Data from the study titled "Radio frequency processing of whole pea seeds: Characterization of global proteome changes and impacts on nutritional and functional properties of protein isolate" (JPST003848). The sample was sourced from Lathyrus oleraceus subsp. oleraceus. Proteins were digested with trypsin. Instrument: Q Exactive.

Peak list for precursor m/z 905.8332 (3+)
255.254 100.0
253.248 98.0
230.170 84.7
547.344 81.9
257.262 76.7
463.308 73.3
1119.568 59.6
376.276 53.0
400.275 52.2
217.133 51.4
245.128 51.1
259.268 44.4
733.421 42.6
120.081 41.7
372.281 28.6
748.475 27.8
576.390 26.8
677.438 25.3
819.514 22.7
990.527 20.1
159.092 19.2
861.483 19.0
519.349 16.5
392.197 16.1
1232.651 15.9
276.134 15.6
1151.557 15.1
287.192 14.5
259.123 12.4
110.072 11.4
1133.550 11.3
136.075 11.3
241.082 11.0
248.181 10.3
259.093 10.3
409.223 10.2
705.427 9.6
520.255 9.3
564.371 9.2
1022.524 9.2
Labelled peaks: nothing assigned
Top hit: no confident match